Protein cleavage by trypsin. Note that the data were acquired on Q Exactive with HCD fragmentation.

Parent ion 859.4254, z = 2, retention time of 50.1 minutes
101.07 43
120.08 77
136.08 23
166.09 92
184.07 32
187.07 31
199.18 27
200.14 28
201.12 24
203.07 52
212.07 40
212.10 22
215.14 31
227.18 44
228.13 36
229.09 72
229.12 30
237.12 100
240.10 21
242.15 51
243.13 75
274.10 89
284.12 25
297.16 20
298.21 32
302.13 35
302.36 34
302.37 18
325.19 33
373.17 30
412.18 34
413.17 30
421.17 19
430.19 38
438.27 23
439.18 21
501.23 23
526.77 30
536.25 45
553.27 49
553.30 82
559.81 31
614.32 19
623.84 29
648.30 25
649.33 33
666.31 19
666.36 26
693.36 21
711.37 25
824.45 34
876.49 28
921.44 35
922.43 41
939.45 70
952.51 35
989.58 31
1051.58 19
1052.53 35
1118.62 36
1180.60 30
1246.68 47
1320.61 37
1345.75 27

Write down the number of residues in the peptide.
It has 17 residues.

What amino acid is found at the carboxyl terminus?
Phenylalanine (F).

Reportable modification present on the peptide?
No, nothing to report.

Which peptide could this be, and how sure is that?
NNPGGLLDSAIQVSDAF
Match probability: 0.99

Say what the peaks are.
101.07 Imm-Q; 120.08 Imm-F; 166.09 y1; 212.07 b2-17; 212.10 internal PGG; 228.13 internal GGL; 229.09 b2; 237.12 y2; 274.10 internal DSA; 284.12 internal VSD-18; 302.13 internal VSD; 325.19 internal PGGL; 373.17 internal VSDA; 421.17 y4-18; 430.19 internal QVSD; 438.27 internal PGGLL; 439.18 y4; 536.25 b6-17; 553.27 b6; 553.30 internal PGGLLD; 648.30 y6-18; 649.33 b7-17; 666.31 y6; 666.36 b7; 921.44 b10-18; 922.43 b10-17; 939.45 b10; 1052.53 b11; 1180.60 b12

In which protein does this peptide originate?
S41 family peptidase (JBJ86_08450, A0A130SFW9), residues 244 to 260 (other genes whose proteins hold it: 4).

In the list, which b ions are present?
b2, b6, b7, b10, b11 and b12.

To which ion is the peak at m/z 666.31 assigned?
m/z 666.31 is y6: the last 6 residues (QVSDAF), charge 1+.

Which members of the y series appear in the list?
y1, y2, y4 and y6.